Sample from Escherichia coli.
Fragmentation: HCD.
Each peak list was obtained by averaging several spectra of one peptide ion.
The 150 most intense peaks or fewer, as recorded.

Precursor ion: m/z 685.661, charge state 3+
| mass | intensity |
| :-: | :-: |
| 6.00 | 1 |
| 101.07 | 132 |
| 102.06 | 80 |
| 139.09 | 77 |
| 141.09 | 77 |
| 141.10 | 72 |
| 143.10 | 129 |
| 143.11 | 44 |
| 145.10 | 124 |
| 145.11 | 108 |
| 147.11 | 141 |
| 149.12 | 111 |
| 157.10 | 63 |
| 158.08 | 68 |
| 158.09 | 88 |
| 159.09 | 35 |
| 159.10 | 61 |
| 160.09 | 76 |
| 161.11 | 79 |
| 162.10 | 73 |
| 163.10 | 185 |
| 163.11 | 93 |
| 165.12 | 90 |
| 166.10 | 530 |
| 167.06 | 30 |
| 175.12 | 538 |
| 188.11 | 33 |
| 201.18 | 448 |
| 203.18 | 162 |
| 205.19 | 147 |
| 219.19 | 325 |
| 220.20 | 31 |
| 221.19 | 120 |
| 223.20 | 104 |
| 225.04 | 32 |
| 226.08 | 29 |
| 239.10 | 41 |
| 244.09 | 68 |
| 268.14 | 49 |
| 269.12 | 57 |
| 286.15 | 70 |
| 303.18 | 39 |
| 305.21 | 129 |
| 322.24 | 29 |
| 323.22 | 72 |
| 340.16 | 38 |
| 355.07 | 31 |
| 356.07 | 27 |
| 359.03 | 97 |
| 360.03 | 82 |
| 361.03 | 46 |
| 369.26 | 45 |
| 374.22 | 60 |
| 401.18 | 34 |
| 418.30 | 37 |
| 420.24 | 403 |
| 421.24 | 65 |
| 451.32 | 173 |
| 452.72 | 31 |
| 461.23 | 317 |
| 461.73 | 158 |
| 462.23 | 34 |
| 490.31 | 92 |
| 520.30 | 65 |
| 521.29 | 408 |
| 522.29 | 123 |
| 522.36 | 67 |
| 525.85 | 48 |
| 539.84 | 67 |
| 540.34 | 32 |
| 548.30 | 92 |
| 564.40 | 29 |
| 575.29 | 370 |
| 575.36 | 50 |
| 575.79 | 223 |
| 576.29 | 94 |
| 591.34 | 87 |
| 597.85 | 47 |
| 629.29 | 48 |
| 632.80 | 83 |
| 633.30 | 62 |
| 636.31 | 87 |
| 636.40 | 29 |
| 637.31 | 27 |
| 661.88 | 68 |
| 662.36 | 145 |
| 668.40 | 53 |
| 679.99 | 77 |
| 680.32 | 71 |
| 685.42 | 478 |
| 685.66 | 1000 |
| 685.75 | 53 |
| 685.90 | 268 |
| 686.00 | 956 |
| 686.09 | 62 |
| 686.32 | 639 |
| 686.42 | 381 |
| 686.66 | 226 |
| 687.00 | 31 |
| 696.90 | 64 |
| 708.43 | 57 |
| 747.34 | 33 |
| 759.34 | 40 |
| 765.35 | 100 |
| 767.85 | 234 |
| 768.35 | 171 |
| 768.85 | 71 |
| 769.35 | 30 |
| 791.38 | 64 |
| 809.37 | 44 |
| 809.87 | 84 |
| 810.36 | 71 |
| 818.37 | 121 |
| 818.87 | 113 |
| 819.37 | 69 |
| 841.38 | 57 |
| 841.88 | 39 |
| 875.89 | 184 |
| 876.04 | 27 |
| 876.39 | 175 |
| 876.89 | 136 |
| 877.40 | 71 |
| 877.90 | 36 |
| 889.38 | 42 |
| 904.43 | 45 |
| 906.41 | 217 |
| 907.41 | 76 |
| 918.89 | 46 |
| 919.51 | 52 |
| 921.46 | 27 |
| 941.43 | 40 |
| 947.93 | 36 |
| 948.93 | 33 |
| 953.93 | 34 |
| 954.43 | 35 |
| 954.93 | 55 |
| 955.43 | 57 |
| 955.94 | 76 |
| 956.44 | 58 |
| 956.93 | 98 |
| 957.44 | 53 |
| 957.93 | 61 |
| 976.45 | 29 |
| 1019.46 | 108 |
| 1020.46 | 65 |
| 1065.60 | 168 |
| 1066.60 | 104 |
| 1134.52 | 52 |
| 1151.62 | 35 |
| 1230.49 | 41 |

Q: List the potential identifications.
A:
  [+304.2054]-DQNEDIDREDFAQR - confident

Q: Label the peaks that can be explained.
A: 175.12 y1 +R, 303.18 y2 +Q, 374.22 y3 +A, 521.29 y4 +F, 636.31 y5 +D, 765.35 y6 +E, 921.46 y7 +R, 461.23 y7(2+), 575.29 y9(2+) +ID, 632.80 y10(2+) +D, 818.37 y13(2+) +QNE, 420.24 b1 +[+304.2054]-D, 548.30 b2 +Q, 791.38 b4 +NE, 906.41 b5 +D, 1134.52 b7 +ID, 767.85 b10(2+) +RED, 841.38 b11(2+) +F, 158.09 y1-NH3, 286.15 y2-NH3, 747.34 y6-H2O, 904.43 y7-NH3, 452.72 y7-NH3(2+), 809.37 y13-H2O(2+), 809.87 y13-NH3(2+), 889.38 b5-NH3, 759.34 b10-NH3(2+), 520.30 a2, 679.99 precursor-NH3(3+), 685.66 precursor(3+), 401.18 internal DRE, 101.07 imm Q, 102.06 imm E, 305.21 whole tag, 421.24 b1 isotope, 461.73 y7(2+) isotope, 462.23 y7(2+) 2nd isotope, 522.29 y4 isotope, 575.79 y9(2+) isotope, 576.29 y9(2+) 2nd isotope, 633.30 y10(2+) isotope, 637.31 y5 isotope, 680.32 precursor-NH3(3+) isotope, 686.00 precursor(3+) isotope, 686.32 precursor(3+) 2nd isotope, 686.66 precursor(3+) 3rd isotope, 768.35 b10(2+) isotope, 768.85 b10(2+) 2nd isotope, 769.35 b10(2+) 3rd isotope, 810.36 y13-NH3(2+) isotope, 818.87 y13(2+) isotope, 819.37 y13(2+) 2nd isotope, 841.88 b11(2+) isotope, 907.41 b5 isotope

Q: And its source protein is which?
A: Recombination-associated protein RdgC (rdgC, P36767), residues 261 to 274.

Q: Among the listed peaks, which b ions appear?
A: b1, b2, b4, b5, b7, b10 and b11.

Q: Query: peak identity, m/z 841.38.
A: m/z 841.38, ion b11(2+), the first 11 residues (DQNEDIDREDF), charge 2+.